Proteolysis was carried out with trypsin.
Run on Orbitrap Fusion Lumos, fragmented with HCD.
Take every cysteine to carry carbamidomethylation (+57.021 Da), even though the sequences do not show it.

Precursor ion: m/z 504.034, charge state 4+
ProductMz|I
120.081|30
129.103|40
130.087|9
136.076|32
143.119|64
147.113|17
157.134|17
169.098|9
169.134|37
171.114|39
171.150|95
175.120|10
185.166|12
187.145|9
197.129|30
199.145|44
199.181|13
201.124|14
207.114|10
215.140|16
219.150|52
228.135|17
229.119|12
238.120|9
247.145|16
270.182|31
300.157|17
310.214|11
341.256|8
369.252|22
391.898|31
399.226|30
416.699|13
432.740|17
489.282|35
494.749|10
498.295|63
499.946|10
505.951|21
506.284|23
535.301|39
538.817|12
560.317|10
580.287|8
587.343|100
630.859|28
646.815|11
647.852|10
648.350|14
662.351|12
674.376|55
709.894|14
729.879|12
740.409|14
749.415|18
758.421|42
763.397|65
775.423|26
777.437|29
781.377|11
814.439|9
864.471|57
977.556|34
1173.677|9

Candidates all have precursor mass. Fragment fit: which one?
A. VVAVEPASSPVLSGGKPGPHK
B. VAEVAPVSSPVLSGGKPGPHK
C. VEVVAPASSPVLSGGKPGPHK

Answer: A, VVAVEPASSPVLSGGKPGPHK. How many b and y ions match? 20 for A, 16 for B and 18 for C.

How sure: secure, 99%
Peak identities:
ion	m/z
y1	147.11
y5	535.30
y8	777.44
y9	864.47
y9(2+)	432.74
y10	977.56
y10(2+)	489.28
y11(2+)	538.82
y12	1173.68
y12(2+)	587.34
y12(3+)	391.90
y13(2+)	630.86
y14(2+)	674.38
y15(2+)	709.89
y16(2+)	758.42
y16(3+)	505.95
b2	199.15
b3	270.18
b4	369.25
b5	498.30
y1-H2O	129.10
y1-NH3	130.09
y16-H2O(2+)	749.42
a2	171.15
a4	341.26
internal-VA-CO	143.12
internal-PA	169.10
internal-PV-CO	169.13
internal-VA	171.11
internal-PV	197.13
internal-LS	201.12
internal-VE	229.12
internal-AVE	300.16
internal-PVL	310.21
internal-VAVE	399.23
y16(3+) 13C	506.28